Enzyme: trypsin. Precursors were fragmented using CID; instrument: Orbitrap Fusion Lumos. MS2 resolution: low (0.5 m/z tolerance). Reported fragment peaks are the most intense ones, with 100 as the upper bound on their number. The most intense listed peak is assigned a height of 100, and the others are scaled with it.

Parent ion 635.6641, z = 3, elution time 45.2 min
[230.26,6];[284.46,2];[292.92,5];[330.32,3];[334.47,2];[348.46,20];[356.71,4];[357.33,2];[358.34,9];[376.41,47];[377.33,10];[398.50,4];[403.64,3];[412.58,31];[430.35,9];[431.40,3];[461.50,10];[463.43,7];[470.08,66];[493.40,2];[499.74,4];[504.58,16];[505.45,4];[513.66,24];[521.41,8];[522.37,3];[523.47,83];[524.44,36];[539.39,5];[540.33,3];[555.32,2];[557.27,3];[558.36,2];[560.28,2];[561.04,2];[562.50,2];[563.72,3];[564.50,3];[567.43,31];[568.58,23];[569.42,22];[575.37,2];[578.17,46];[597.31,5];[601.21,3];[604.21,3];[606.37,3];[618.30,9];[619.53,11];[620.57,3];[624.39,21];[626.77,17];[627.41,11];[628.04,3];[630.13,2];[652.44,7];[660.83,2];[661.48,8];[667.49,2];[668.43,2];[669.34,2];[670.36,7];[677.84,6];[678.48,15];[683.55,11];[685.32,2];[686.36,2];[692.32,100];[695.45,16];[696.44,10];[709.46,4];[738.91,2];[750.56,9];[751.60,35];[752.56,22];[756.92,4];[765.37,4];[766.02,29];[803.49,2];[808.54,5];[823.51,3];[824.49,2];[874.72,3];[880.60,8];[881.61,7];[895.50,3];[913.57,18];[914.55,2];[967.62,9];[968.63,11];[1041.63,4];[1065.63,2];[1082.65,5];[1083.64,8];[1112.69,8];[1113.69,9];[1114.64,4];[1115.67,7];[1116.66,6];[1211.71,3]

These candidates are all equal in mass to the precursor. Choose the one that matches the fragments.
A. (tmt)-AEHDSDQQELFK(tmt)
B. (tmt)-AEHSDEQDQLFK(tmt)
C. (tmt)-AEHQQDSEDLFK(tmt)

Select C ((tmt)-AEHQQDSEDLFK(tmt)).

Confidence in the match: 99%
Fragment matches:
mz,ion
348.46,b_4++
358.34,y_1-H2O
376.41,y_1
377.33,y_1 isotope
412.58,b_5++
430.35,b_2
431.40,b_2 isotope
470.08,b_6++
504.58,b_7-H2O++
513.66,b_7++
523.47,y_2
524.44,y_2 isotope
539.39,a_3
567.43,b_3
578.17,b_8++
619.53,y_3-NH3
620.57,y_3-NH3 isotope
678.48,b_4-NH3
692.32,b_10++
695.45,b_4
751.60,y_4
752.56,y_4 isotope
823.51,b_5
880.60,y_5
967.62,y_6
1082.65,y_7